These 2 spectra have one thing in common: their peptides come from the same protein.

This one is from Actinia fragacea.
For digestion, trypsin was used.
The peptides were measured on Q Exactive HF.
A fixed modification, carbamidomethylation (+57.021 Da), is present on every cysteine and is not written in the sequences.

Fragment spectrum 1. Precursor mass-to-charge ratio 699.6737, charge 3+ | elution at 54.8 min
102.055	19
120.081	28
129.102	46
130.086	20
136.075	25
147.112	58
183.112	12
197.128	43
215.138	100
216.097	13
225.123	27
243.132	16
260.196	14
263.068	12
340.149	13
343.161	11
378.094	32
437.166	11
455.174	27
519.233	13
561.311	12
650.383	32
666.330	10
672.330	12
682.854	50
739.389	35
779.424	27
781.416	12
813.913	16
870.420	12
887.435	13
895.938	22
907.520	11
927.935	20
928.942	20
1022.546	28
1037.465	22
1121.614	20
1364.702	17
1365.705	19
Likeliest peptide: ELDDM(+15.99)INEVDKEGLGYIK
Estimated confidence: high
Interpreted peaks: {"a1": 102.055, "y1-H2O": 129.102, "y1-NH3": 130.086, "Y immonium": 136.075, "y1": 147.112, "a2": 215.138, "b2-H2O": 225.123, "b2": 243.132, "y2": 260.196, "internal-DM(+15.99)": 263.068, "b3-H2O": 340.149, "internal-NEV": 343.161, "internal-DDM(+15.99)": 378.094, "b4-H2O": 455.174, "y10^2": 561.311, "y6": 650.383, "y12^2": 682.854, "y13^2": 739.389, "y7": 779.424, "y15^2": 870.420, "y16-CH4SO^2": 895.938, "y8": 907.520, "y16^2": 927.935, "y9": 1022.546, "y10": 1121.614, "y12": 1364.702, "y12+i": 1365.705}

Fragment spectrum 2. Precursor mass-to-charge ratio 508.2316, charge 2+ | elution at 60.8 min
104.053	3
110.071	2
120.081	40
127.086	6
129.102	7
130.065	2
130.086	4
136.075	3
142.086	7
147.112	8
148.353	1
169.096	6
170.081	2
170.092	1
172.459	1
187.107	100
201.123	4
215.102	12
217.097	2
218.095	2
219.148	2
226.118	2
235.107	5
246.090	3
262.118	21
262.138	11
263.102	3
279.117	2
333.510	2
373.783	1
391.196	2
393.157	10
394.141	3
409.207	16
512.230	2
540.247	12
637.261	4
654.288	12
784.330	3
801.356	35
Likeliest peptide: DVFNMFDK
Estimated confidence: high
Interpreted peaks: {"M immonium": 104.053, "F immonium": 120.081, "y1-H2O": 129.102, "y1-NH3": 130.086, "y1": 147.112, "a2": 187.107, "b2": 215.102, "internal-NM-CO": 218.095, "internal-FD-CO": 235.107, "internal-NM": 246.090, "internal-FN": 262.118, "y2": 262.138, "internal-FD": 263.102, "internal-MF": 279.117, "y3-H2O": 391.196, "internal-FNM": 393.157, "internal-MFD": 394.141, "y3": 409.207, "y4": 540.247, "y5-NH3": 637.261, "y5": 654.288, "y6-NH3": 784.330, "y6": 801.356}

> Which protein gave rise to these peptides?
Calmodulin-like protein 12 (LOC116305655, A0A6P8IVY0, Actinia tenebrosa).

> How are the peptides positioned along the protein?
DVFNMFDK (196-203), ELDDMINEVDKEGLGYIK (229-246).

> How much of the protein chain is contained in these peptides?
26 of its 327 residues (8%).